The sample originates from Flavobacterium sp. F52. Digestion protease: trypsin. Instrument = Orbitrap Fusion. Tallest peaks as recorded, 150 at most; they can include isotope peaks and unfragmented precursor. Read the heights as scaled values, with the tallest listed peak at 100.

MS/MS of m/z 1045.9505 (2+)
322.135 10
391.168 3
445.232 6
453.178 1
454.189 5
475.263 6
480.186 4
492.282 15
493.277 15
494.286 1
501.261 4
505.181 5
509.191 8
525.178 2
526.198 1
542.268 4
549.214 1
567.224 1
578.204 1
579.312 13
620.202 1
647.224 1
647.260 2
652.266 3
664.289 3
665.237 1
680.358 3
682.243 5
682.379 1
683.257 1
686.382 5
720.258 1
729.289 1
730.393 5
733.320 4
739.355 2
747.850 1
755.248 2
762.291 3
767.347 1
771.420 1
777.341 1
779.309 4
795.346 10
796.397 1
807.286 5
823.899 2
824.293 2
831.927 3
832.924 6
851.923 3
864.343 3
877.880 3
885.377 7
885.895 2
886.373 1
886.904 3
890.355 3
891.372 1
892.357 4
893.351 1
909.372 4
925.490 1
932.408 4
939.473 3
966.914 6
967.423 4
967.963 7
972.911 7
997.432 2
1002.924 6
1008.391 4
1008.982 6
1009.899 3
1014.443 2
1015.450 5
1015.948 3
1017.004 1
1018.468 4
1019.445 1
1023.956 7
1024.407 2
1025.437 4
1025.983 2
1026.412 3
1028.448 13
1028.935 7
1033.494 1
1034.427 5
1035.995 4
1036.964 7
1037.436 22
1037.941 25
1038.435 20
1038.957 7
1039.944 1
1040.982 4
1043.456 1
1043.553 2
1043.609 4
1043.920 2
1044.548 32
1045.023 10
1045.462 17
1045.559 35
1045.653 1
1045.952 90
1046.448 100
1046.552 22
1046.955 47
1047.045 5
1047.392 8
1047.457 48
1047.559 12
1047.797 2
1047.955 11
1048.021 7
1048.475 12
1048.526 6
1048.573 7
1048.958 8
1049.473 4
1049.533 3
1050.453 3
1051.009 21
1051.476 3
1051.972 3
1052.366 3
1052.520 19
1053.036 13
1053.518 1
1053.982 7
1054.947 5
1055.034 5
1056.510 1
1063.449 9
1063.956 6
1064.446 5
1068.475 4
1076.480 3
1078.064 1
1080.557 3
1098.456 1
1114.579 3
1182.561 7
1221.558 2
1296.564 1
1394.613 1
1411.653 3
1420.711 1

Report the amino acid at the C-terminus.
Lysine (K).

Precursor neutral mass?
Neutral mass = 2 × (m/z − 1.00728) = 2089.886 Da.

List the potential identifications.
SAYMNDLNNGTDDTSPTFK
How sure: almost certain, 99%

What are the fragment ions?
492.282 is y4; 579.312 is y5; 680.358 is y6; 1068.475 is y10; 1296.564 is y12; 885.377 is y16(2+); 966.914 is y17(2+); 322.135 is b3; 453.178 is b4; 567.224 is b5; 682.243 is b6; 795.346 is b7; 909.372 is b8; 475.263 is y4-NH3; 1050.453 is y10-H2O; 1051.476 is y10-NH3; 549.214 is b5-H2O; 891.372 is b8-H2O; 892.357 is b8-NH3; 1036.964 is p-H2O(2+); 1037.436 is p-NH3(2+); 1045.952 is p(2+); 480.186 is AYMN internal; 967.423 is y17(2+) 13C; 1037.941 is p-NH3(2+) 13C; 1038.435 is p-NH3(2+) 13C2; 1046.448 is p(2+) 13C; 1046.955 is p(2+) 13C2; 1047.457 is p(2+) 13C3